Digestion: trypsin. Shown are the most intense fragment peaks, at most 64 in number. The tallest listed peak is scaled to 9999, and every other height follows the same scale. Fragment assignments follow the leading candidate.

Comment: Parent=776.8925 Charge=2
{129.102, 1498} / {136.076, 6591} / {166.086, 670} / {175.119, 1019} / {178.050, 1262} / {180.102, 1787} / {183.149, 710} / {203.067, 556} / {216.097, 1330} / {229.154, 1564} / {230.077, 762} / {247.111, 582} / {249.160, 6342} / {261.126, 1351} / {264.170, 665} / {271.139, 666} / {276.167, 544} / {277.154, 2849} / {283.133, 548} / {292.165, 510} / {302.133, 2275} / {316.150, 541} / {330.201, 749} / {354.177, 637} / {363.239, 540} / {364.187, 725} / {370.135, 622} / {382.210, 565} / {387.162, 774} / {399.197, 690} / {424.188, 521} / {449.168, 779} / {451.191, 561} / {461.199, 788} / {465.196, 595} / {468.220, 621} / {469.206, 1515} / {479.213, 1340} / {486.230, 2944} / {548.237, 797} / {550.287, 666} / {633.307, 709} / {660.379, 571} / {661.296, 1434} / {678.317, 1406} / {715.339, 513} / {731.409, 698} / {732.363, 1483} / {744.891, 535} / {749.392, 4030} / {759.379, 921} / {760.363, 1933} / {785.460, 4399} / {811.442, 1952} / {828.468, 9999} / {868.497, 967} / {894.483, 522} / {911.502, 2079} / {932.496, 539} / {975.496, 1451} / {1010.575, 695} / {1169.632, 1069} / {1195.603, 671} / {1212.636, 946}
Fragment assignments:
m/z 175.119: y1
m/z 276.167: y2
m/z 660.379: y5
m/z 731.409: y6
m/z 828.468: y7
m/z 975.496: y8
m/z 277.154: b2
m/z 364.187: b3
m/z 479.213: b4
m/z 811.442: y7-NH3
m/z 911.502: y8-CH4SO
m/z 1010.575: y9-CH4SO
m/z 1212.636: y11-CH4SO
m/z 461.199: b4-H2O
m/z 249.160: a2
m/z 744.891: precursor-CH4SO 2+
m/z 302.133: int. SDV
m/z 316.150: int. LSD
m/z 382.210: int. PANV
m/z 449.168: int. SDVM(+15.99)
m/z 136.076: immonium Y
Call: YLSDVM(+15.99)PANVK(+43.01)TR (fairly high)
Modifications: oxidation on M6 and carbamylation on K11
Chemical formula: C66H109N19O22S
Calculated mass: 1551.7715 Da
Precursor mass error: -0.7 ppm
Share of listed intensity explained: 48%
Bonds covered: 9 of 12
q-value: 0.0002
Protein match: Alanine dehydrogenase (GCM10007049_32840, A0A918UW08)
Residues: 206-218
Neutral mass: 1551.770 Da
Order taken from the database: Y1-L2, N9-K11